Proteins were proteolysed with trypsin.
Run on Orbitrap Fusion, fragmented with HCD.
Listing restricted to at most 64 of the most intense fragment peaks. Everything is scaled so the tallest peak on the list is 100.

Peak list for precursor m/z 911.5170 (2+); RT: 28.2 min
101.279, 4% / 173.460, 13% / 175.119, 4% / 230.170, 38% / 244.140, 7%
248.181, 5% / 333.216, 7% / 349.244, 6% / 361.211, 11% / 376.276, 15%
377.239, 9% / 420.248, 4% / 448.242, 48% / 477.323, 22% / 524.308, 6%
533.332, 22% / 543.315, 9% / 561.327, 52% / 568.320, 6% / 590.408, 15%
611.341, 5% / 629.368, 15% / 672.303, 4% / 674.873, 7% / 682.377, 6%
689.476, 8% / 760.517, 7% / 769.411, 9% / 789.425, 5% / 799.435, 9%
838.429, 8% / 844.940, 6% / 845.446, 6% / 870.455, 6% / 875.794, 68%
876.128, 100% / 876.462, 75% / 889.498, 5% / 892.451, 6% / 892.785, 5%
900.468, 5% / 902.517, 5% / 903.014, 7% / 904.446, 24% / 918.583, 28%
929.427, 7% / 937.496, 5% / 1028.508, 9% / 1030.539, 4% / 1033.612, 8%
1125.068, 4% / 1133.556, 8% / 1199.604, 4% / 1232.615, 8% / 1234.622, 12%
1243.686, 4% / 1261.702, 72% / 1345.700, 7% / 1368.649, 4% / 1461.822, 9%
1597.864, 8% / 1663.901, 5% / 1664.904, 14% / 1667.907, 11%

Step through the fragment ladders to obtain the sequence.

Precursor neutral mass is 1821.019 Da (m/z 911.5170, charge state 2+).

y fragments, read from the C-terminus, starting with one water and one proton (19.018):
y1 376.276: +357.258 = K(+229.16)
y2 477.323: +101.047 = T
y3 590.408: +113.085 = L/I
y4 689.476: +99.068 = V
y5 760.517: +71.041 = A
y7 918.583: +158.066 = a mass that would fit A + S, or G + T
y8 1033.612: +115.029 = D
y10 1261.702: +228.090 = a mass that would fit M + P, or N + N
y12 1461.822: +200.120 = a mass that would fit L/I + S, or T + V
Interval from the last y ion to the full peptide (MH+): 360.20 = M with the terminal +229.16

Reading the b ions from the N-terminus, with a proton (1.007) as the start:
b1 361.211: +360.204 = M with the terminal +229.16
b2 448.242: +87.031 = S
b3 561.327: +113.085 = L/I
b5 789.425: +228.098 = a mass that would fit D + L/I, or E + V, or M + P, or N + N
b6 904.446: +115.021 = D
b? 1133.556: +229.110 = a mass that would fit Q + T
b? 1232.615: +99.059 = V
b? 1345.700: +113.085 = L/I
Remainder from the last b ion to MH+ minus water: 458.32 = a mass that would fit K(+229.16) + T

The steps fix [TMT6plex]-MSL(228.098 Da)D(158.066 Da)AVLTK[TMT6plex], where a mass stands for residues that they leave open. Mass does not tell L from I, so L stands for either.

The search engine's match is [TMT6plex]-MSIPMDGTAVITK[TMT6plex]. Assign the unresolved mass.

228.098 Da is PM, whose residues add up to 228.093.
158.066 Da is GT, whose residues add up to 158.069.
Calculated mass 1821.015 Da; observed 1821.019 Da.

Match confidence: secure, 99%
Labelled peaks:
| m/z | ion |
|---|---|
| 1261.702 | y10 |
| 561.327 | b3 |
| 448.242 | b2 |
| 230.170 | cleaved tag |
| 918.583 | y7 |
| 904.446 | b6 |
| 533.332 | a3 |
| 477.323 | y2 |
| 590.408 | y3 |
| 376.276 | y1 |
| 361.211 | b1 |
| 543.315 | b3-H2O |
| 1461.822 | y12 |
| 1232.615 | b10 |
| 1033.612 | y8 |
| 1133.556 | b9 |
| 689.476 | y4 |
| 333.216 | a1 |
| 903.014 | precursor-H2O^2 M+1 |
| 760.517 | y5 |
| 1345.700 | b11 |
| 902.517 | precursor-H2O^2 |
| 789.425 | b5 |
| 420.248 | a2 |
| 1243.686 | y10-H2O |